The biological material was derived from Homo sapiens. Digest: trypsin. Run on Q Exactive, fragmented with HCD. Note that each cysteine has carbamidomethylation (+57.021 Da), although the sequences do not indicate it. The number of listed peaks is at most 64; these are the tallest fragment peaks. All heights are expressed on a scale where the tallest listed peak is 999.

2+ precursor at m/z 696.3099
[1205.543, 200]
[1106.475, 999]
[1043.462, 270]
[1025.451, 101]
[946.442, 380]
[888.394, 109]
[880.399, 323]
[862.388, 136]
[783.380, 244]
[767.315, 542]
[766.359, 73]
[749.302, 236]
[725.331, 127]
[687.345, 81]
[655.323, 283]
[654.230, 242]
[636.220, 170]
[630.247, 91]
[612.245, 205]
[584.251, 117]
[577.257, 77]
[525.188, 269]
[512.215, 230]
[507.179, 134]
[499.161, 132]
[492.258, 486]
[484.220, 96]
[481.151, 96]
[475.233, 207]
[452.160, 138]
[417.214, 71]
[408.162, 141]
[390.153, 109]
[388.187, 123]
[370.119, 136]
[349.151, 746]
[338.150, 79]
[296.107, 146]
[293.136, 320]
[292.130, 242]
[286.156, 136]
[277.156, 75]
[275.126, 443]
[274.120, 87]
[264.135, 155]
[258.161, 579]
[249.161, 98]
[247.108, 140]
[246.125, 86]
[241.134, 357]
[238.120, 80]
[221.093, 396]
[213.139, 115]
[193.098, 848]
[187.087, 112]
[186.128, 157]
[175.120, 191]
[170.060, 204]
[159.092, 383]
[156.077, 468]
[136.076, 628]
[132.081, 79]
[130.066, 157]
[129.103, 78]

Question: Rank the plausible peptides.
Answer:
- WVCYQYPGYR (90%)

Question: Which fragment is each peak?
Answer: 136.076 [Y immonium], 159.092 [W immonium], 175.120 [y1+], 258.161 [a2+], 286.156 [b2+], 452.160 [internal CYQ], 475.233 [y4-NH3+], 492.258 [y4+], 655.323 [y5+], 766.359 [y6-NH3+], 783.380 [y6+], 946.442 [y7+], 1106.475 [y8+], 1205.543 [y9+]